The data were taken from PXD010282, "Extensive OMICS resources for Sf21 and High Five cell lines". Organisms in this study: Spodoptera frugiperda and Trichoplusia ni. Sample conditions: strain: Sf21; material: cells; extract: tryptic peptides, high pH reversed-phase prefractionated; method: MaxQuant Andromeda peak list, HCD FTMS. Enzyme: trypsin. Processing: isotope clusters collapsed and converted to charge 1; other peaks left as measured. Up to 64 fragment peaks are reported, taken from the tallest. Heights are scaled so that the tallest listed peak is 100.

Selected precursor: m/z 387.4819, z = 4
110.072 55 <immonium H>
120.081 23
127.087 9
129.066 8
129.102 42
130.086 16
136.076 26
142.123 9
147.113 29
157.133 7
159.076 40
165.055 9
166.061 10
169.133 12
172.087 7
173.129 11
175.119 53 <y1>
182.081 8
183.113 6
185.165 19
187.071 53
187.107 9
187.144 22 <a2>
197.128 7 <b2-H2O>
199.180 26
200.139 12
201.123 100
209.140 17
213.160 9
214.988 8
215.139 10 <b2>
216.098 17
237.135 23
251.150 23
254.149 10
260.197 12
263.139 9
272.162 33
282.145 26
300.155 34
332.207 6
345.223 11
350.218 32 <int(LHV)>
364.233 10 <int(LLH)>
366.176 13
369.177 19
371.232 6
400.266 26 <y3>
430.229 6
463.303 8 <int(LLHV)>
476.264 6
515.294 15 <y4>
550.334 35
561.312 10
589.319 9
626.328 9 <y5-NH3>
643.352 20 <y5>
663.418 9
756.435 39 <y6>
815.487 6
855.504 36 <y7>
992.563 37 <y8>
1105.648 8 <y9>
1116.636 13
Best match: LTNLLHVIQDKPR (prob. 99%)
Intensity explained: 31%; Observed mass: 1545.898 Da; Stretches of unproven order: L1-T2, N3-L4, K11-P12